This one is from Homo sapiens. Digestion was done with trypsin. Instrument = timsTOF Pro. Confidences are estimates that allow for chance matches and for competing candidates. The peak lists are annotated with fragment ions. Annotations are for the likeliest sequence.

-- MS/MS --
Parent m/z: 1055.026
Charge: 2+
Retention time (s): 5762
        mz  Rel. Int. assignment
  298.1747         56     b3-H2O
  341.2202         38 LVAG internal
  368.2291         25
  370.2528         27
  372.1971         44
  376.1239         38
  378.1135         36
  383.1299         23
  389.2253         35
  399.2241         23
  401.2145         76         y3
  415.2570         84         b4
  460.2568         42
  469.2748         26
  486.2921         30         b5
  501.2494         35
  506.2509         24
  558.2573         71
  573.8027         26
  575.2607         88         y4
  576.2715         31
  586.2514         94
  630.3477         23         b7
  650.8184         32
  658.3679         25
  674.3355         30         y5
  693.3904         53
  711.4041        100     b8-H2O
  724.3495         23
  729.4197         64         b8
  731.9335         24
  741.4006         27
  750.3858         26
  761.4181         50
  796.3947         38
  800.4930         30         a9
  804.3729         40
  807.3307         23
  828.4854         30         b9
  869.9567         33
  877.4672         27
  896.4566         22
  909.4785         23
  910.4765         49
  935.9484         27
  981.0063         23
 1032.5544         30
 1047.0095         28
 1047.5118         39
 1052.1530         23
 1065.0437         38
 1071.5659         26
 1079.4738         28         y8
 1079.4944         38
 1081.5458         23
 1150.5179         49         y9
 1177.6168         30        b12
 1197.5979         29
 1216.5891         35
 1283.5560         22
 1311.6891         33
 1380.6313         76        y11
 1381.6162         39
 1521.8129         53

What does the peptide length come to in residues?
19 amino acid residues.

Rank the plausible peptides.
TTLVAGSVVMAFEEVC(+71.04)PER
Assignment confidence: near certain, 99%

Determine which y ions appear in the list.
y3, y4, y5, y8, y9 and y11.

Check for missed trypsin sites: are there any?
Count: 0.

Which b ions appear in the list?
b4, b5, b7, b8, b9 and b12.